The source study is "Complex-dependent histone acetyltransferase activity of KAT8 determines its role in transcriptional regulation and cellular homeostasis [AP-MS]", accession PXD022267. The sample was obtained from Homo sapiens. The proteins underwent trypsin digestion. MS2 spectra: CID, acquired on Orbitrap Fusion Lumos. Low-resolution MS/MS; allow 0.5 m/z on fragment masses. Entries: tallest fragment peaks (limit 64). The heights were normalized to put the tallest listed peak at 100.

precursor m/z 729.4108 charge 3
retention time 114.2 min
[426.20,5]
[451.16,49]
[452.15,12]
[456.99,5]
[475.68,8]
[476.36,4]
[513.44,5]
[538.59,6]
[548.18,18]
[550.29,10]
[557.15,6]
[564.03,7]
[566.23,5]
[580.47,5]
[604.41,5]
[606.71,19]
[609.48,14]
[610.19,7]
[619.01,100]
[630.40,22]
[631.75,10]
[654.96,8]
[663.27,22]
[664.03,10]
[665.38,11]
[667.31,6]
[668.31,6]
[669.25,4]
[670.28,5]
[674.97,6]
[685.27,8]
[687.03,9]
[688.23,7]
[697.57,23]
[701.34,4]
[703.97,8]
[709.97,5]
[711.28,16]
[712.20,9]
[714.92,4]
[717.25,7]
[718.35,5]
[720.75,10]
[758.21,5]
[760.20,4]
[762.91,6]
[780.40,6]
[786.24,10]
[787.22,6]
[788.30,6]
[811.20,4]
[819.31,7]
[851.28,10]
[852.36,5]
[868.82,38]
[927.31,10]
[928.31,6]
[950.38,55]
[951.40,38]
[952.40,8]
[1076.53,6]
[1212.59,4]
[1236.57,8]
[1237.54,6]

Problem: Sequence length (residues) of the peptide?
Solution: Residue count: 14.

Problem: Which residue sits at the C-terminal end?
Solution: K, that is, lysine.

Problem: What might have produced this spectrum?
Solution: (tmtpro)-VFGGWVPLVM(ox)DDVK(tmtpro) (almost certain)

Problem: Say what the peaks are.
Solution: 451.16 y1, 550.29 y2, 780.40 y4, 927.31 y5, 1236.57 y8, 619.01 y8^2, 668.31 y9^2, 851.28 b5, 950.38 b6, 630.40 b9^2, 703.97 b10^2, 868.82 b13^2, 665.38 y3 or b4, 452.15 y1 isotope, 852.36 b5 isotope, 928.31 y5 isotope, 951.40 b6 isotope, 1237.54 y8 isotope